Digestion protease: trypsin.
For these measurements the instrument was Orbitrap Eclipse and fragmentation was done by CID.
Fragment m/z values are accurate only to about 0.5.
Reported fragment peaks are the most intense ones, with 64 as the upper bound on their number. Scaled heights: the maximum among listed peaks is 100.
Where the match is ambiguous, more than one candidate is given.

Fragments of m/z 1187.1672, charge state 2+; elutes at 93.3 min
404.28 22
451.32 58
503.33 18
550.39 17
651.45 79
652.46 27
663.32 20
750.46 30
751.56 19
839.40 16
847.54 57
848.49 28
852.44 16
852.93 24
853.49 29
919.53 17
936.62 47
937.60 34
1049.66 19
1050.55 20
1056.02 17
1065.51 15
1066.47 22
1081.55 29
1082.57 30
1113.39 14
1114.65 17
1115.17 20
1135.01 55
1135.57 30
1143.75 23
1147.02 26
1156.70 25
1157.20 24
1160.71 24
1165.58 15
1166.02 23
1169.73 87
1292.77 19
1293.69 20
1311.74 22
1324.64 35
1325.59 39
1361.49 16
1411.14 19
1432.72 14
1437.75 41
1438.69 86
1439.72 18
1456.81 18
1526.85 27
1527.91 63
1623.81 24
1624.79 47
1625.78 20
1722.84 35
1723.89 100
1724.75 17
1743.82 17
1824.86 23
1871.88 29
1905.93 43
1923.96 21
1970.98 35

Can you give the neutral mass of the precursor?
The value is 2372.320 Da, the product of (m/z − 1.00728) and 2.

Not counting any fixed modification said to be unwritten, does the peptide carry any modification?
Yes (a TMTpro tag on the N-terminus and a TMTpro tag on K16).

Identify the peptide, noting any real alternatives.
{"(tmtpro)-VVGATDAYNELWVTVK(tmtpro)": "99%"}

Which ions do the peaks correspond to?
b1 at 404.28 | y1 at 451.32 | b2 at 503.33 | y2 at 550.39 | y3 at 651.45 | y3 M+1 at 652.46 | y4 at 750.46 | b6 at 847.54 | b6 M+1 at 848.49 | y5-17 at 919.53 | y5 at 936.62 | y5 M+1 at 937.60 | y6 at 1049.66 | b8 at 1081.55 | y7-18 at 1160.71 | y8 at 1292.77 | b10 at 1324.64 | b11 at 1437.75 | y10 at 1526.85 | b12 at 1623.81 | b13 at 1722.84

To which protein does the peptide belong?
Putative large secreted protein (KY5_1825, A0A291Q5T2), residues 203 to 218.

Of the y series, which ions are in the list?
y1, y2, y3, y4, y5, y6, y8 and y10.